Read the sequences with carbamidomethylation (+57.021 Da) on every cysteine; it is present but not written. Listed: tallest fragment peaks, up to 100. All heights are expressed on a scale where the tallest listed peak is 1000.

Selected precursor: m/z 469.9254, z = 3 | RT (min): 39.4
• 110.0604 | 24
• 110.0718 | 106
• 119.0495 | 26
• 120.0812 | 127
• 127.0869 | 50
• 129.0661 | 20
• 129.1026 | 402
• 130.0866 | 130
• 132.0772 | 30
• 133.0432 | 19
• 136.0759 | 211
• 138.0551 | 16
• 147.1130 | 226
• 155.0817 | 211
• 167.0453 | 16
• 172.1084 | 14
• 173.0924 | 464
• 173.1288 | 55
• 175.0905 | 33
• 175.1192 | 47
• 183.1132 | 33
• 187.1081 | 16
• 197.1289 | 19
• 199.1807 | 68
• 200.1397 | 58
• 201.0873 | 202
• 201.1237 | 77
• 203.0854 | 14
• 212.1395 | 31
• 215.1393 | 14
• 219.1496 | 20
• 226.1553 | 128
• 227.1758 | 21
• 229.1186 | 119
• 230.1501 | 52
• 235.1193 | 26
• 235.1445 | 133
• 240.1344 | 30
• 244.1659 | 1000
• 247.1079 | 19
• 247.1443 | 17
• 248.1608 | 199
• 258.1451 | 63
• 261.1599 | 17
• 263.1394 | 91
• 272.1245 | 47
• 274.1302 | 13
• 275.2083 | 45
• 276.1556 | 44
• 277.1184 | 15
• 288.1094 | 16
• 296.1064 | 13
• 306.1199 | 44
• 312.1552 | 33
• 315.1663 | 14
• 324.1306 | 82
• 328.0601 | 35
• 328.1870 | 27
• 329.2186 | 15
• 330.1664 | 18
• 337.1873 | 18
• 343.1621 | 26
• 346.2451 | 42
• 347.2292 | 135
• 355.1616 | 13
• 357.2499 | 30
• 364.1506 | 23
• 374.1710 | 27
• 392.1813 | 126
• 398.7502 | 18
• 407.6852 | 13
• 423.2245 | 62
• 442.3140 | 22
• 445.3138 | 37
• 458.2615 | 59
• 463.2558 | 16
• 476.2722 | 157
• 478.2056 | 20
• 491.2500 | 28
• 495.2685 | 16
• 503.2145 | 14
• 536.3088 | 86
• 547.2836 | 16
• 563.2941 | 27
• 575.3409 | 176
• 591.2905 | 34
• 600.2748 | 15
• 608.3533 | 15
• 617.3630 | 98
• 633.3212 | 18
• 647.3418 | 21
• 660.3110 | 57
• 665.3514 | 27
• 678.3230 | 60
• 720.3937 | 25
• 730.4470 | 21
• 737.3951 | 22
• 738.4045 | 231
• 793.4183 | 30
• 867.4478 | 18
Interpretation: GEHPGLSIGDVAKK, strong, 90%
PTMs: none; Precursor error: +1.8 ppm; Backbone bonds with an ion: 9 of 13; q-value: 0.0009; Protein match: High mobility group protein B1 (Hmgb1, P63158); Species: Mus musculus; Measured neutral mass: 1406.754 Da; Stretches of unproven order: G1-H3, P4-G5, G9-D10
Peak assignments: 110.07 immonium H, 129.10 y1-H2O, 130.09 y1-NH3, 147.11 y1, 275.21 y2, 306.12 b3-H2O, 324.13 b3, 329.22 y3-NH3, 346.25 y3, 445.31 y4, 478.21 b5, 563.29 a6, 591.29 b6, 617.36 y6, 660.31 b7-H2O, 678.32 b7, 730.45 y7

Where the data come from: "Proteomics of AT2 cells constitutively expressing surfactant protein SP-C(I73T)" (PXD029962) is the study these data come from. Sample source (organism): Mus musculus. Proteomic comparison of isolated lung alveolar type 2 cells from postnatal day 21 mice. Mice carry the surfactant protein C I73T knock-in mutation, with or without AT2-specific Emc3 deletion, and are compared with controls. The aim is to see how Emc3 loss changes the proteome altered by the mutation. Experimental condition: strain: C57BL/6J; material: isolated lung alveolar type 2 cells; genotype: Sftpc I73T knock-in (I73T/CreERT). The proteins underwent trypsin digestion. Tandem mass spectra were obtained on Q Exactive HF by means of HCD fragmentation.